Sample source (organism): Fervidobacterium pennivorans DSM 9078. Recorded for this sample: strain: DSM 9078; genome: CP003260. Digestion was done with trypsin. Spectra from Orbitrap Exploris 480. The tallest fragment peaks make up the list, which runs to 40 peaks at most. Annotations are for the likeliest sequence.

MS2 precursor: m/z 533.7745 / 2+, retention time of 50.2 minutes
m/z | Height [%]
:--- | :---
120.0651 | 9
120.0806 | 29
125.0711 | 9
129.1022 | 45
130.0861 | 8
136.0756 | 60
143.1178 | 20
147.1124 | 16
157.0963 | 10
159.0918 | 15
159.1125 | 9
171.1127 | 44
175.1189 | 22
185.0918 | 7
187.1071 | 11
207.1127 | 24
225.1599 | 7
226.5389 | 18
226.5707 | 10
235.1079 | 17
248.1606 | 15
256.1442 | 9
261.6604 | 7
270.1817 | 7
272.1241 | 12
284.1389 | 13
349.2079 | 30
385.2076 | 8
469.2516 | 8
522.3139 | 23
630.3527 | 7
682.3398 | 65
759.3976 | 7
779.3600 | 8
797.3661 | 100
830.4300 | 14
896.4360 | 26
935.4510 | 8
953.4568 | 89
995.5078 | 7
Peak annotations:
y1 +K	147.1124
y2 +T	248.1606
y3 +T	349.2079
y6 +FGE	682.3398
y7 +D	797.3661
y8 +V	896.4360
y9 +G	953.4568
b2 +LG	171.1127
b3 +V	270.1817
b4 +D	385.2076
y1-H2O	129.1022
y1-NH3	130.0861
y7-H2O	779.3600
y9-H2O	935.4510
a2	143.1178
int(GV)	157.0963
int(GVD)	272.1241
imm F	120.0806
Assignment: LGVDFGETTK
Confidence: near certain, 99%
PTMs: none
Molecular formula: C47H75N11O17
Error: +0.2 ppm
Taxon: Fervidobacterium pennivorans
Measured neutral mass: 1065.534 Da
Order not shown by the fragments: F5-E7